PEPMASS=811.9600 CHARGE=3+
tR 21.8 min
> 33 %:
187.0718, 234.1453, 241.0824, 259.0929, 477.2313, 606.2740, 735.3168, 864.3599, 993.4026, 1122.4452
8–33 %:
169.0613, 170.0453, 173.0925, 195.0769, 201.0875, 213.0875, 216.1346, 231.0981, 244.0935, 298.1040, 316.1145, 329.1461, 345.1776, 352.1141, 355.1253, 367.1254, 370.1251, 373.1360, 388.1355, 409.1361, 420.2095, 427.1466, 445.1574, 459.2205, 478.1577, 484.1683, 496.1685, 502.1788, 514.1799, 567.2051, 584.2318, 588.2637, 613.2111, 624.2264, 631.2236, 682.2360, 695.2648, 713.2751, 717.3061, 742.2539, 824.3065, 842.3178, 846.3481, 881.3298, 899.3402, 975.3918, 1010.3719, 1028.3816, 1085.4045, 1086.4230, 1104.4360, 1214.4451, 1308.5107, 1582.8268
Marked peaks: 169.06 -> int EG-H2O | 173.09 -> a2 | 187.07 -> int EG | 201.09 -> b2 | 216.13 -> y2-H2O | 231.10 -> int EE-CO | 234.15 -> y2 | 241.08 -> int EE-H2O | 244.09 -> int GEG | 259.09 -> int EE | 298.10 -> int EEG-H2O | 316.11 -> int EEG | 329.15 -> b3 | 345.18 -> y3-H2O | 370.13 -> int EEE-H2O | 373.14 -> int EGEG | 388.14 -> int EEE | 420.21 -> y4 | 445.16 -> int EEEG | 459.22 -> y5-H2O | 477.23 -> y5 | 584.23 -> b6-H3PO4 | 588.26 -> y6-H2O | 606.27 -> y6 | 713.28 -> b7-H3PO4 | 717.31 -> y7-H2O | 735.32 -> y7 | 842.32 -> b8-H3PO4 | 846.35 -> y8-H2O | 864.36 -> y8 | 899.34 -> b9-H3PO4 | 975.39 -> y9-H2O | 993.40 -> y9 | 1028.38 -> b10-H3PO4 | 1085.40 -> b11-H3PO4 | 1104.44 -> y10-H2O | 1122.45 -> y10 | 1214.45 -> b12-H3PO4 | 1308.51 -> y12
Candidate sequences: {"AEQGS[Phospho]EEEGEGEEEEEEGGESK": "99%"}
Modifications: phosphorylation on S5 | Monoisotopic mass: 2432.8500 Da | Intensity explained: 81% | Cleavages seen: 11 of 21 | Precursor neutral mass: 2432.858 Da

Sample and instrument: The sample was sourced from Homo sapiens. Recorded for this sample: strain: U2OS; material: cells; genotype: stable HA-RelA expression; treatment: etoposide; dose: 50 µM; time: 120 min; medium: DMEM with 10% FBS; extract: anti-HA RelA immunoprecipitation, TiO2 phosphopeptide enrichment. The peptides come from proteins digested with trypsin. How were the spectra acquired? On Q Exactive HF, using HCD.